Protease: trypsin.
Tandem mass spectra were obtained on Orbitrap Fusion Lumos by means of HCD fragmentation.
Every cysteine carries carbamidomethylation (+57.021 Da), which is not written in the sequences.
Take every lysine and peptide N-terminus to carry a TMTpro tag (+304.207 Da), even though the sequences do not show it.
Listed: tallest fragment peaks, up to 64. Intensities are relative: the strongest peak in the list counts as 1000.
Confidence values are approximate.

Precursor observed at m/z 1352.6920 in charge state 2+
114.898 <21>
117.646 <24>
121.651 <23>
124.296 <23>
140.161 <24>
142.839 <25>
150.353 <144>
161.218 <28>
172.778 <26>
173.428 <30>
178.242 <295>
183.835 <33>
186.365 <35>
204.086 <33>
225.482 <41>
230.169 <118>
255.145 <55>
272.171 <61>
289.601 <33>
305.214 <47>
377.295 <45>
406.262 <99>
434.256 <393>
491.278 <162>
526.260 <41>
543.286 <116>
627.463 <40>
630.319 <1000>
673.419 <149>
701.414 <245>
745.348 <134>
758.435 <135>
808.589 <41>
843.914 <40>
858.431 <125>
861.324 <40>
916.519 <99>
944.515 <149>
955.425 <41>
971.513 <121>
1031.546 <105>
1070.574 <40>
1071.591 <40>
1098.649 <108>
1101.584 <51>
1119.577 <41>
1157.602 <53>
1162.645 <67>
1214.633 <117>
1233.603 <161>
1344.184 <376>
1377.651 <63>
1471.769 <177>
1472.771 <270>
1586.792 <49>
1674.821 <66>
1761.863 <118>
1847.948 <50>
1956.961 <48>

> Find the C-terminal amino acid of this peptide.
Arginine (R).

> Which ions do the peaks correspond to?
y2+ +PR = 272.17, y5+ +PSS = 543.29, y6+ +S = 630.32, y7+ +D = 745.35, y8+ +L = 858.43, y9+ +L = 971.51, y10+ +V = 1070.57, y12+ +GS = 1214.63, y15+ +GSL = 1471.77, y16+ +D = 1586.79, b1+ +E = 434.26, b2+ +G = 491.28, b4+ +PL = 701.41, b5+ +G = 758.44, b6+ +W = 944.52, b7+ +S = 1031.55, b9+ +SD = 1233.60, b11+ +GS = 1377.65, y2-NH3+ = 255.15, y5-NH3+ = 526.26, a1+ = 406.26, a4+ = 673.42, a6+ = 916.52, p-NH3++ = 1344.18, whole tag = 305.21, y15+ isotope = 1472.77

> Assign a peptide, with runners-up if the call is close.
- EGPLGWSSDGSLGSVLLDSPSSPR | 99%

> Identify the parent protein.
LIM domain-containing protein 1 (LIMD1, Q9UGP4), residues 403 to 426.